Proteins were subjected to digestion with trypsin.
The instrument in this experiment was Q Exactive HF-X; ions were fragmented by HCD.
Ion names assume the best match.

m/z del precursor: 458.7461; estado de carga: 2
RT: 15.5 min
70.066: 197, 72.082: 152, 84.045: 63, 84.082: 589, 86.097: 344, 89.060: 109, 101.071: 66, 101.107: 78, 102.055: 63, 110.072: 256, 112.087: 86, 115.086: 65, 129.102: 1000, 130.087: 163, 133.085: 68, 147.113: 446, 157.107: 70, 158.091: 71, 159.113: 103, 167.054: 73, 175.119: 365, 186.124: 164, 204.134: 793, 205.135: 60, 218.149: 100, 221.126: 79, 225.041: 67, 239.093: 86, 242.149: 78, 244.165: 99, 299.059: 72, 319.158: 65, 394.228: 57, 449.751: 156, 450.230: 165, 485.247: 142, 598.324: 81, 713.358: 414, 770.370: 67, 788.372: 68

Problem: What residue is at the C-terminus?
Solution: Lysine (K).

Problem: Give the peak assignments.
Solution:
- 147.113: y1
- 204.134: y2
- 319.158: y3
- 485.247: b4
- 713.358: b6
- 129.102: y1-H2O
- 130.087: y1-NH3
- 186.124: y2-H2O
- 450.230: precursor-NH3++
- 84.045: imm. E-H2O
- 84.082: imm. K-NH3
- 86.097: imm. L/I
- 101.071: imm. Q
- 101.107: imm. K
- 102.055: imm. E
- 112.087: imm. R-NH3
- 205.135: y2 13C

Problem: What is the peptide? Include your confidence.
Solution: {"RQAELDGK": "99%"}

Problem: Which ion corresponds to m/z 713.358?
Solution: m/z 713.358 = b6; the first 6 residues (RQAELD), charge 1+.

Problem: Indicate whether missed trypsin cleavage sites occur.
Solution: The number of missed sites is 1: after R1.